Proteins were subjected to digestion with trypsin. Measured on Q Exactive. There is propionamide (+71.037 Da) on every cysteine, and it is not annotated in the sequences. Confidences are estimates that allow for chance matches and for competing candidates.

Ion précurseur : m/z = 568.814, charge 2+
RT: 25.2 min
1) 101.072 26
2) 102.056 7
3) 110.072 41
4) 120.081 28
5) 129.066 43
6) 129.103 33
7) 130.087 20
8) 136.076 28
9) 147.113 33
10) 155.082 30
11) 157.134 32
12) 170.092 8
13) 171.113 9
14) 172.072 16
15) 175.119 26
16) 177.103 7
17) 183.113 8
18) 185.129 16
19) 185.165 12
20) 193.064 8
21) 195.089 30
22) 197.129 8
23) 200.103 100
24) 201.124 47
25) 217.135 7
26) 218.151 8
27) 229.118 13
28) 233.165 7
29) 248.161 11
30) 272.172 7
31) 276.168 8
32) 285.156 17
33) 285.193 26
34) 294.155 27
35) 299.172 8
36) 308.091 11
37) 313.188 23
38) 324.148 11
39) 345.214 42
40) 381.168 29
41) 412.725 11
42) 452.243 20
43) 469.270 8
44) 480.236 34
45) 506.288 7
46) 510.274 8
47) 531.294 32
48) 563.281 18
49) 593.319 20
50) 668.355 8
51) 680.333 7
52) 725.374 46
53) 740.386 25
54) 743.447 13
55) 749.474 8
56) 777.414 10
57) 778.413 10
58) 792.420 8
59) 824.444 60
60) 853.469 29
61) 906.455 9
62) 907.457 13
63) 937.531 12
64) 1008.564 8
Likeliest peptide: GAAIVGHWPTK
P(correct): 99%
Other candidates: none found
Modified residues: none
Elemental formula: C53H81N15O13
Calculated monoisotopic mass: 1135.6138 Da
Backbone bonds with an ion: 9 of 10
Stretches of unproven order: G1-A2
Labelled peaks:
- 147.113: y(1)
- 248.161: y(2)
- 345.214: y(3)
- 531.294: y(4)
- 668.355: y(5)
- 725.374: y(6)
- 824.444: y(7)
- 412.725: y(7)^2+
- 937.531: y(8)
- 1008.564: y(9)
- 129.066: b(2)
- 200.103: b(3)
- 313.188: b(4)
- 792.420: b(8)
- 129.103: y(1)-18
- 130.087: y(1)-17
- 101.072: a(2)
- 285.193: a(4)
- 157.134: internal AI-28
- 185.129: internal AI
- 195.089: internal GH
- 294.155: internal VGH
- 324.148: internal HW
- 381.168: internal GHW
- 480.236: internal VGHW
- 110.072: imm. H
Further peaks fit a co-eluting peptide: NGIIFSPHPR, 2+, precursor 569.31. Ions: b(2) 172.072, y(1) 175.119, y(2) 272.172, b(3) 285.156, y(4) 506.288, y(5) 593.319, y(6) 740.386, y(7) 853.469